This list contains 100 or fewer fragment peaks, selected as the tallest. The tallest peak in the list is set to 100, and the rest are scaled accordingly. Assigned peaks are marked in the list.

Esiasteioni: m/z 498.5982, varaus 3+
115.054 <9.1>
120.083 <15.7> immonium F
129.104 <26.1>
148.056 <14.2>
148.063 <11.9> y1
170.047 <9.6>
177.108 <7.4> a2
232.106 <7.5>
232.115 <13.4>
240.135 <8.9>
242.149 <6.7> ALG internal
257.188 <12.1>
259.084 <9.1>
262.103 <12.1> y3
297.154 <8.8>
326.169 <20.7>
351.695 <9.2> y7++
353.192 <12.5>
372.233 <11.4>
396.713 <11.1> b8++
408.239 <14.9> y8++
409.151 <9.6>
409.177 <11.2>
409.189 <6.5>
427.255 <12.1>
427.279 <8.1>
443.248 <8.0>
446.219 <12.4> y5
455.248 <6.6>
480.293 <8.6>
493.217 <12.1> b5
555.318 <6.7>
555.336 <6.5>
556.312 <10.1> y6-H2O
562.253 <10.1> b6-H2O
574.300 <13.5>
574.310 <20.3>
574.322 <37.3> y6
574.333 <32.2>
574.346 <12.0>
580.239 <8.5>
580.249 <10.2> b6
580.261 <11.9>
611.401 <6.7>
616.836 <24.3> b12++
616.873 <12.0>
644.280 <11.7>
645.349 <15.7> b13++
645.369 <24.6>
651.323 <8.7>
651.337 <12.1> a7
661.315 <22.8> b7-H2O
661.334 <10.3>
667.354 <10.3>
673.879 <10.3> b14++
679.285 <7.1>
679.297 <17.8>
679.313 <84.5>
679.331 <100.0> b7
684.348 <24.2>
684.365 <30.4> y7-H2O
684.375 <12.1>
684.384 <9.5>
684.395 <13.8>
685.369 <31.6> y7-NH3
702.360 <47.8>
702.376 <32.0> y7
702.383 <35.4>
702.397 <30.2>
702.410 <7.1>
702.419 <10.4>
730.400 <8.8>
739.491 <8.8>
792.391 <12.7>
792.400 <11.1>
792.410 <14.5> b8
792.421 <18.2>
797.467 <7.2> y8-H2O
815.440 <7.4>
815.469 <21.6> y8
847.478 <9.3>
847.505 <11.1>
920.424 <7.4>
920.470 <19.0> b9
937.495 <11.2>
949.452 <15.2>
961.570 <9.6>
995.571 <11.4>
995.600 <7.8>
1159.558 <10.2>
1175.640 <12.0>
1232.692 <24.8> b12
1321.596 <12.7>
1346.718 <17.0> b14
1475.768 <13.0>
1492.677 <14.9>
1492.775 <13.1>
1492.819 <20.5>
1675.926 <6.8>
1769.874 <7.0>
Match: GFCKGSVIQKALGGE [99%]
Modifications: none; Molecular formula: C65H108N18O20S; Mass error: +1.3 ppm; Intensity explained: 36%; Cleavages seen: 9 of 14; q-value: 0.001; From protein: Alpha-2-HS-glycoprotein (AHSG, P12763); Location: 228-242; Protein's organism: Bos taurus

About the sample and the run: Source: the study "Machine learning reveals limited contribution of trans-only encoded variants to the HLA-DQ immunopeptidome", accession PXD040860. The biological source of the sample is Homo sapiens. Recorded for this sample: run type: fraction series; strain: IHW09013; material: HLA-homozygous B lymphoblastoid cells; medium: RPMI with 15% fetal bovine serum and sodium pyruvate; extract: HLA-DQ-bound peptides (SPVL3 antibody affinity eluate); fraction: RP-HPLC fraction 21. Digestion enzyme: none used. Measured on TripleTOF 5600.